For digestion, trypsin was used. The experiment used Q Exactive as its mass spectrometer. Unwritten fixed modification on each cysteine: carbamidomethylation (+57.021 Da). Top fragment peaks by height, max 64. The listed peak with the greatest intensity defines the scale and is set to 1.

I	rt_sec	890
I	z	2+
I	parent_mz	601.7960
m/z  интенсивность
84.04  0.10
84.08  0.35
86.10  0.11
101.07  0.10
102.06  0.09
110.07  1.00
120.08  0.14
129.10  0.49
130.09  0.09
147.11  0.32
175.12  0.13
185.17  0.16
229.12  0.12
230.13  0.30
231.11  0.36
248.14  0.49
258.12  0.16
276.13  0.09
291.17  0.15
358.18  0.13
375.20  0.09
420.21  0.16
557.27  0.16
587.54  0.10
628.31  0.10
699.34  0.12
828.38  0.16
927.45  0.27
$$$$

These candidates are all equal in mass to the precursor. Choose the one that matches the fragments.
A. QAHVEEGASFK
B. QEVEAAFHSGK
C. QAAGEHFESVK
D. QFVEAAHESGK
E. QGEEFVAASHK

D, peptide QFVEAAHESGK.

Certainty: very high
Fragment assignments:
* 147.11 = y1
* 291.17 = y3
* 420.21 = y4
* 557.27 = y5
* 628.31 = y6
* 699.34 = y7
* 828.38 = y8
* 927.45 = y9
* 276.13 = b2
* 375.20 = b3
* 129.10 = y1-H2O
* 130.09 = y1-NH3
* 258.12 = b2-H2O
* 358.18 = b3-NH3
* 101.07 = a1
* 248.14 = a2
* 229.12 = internal VE
* 84.04 = imm E-H2O
* 84.08 = imm K-NH3
* 102.06 = imm E
* 110.07 = imm H
* 120.08 = imm F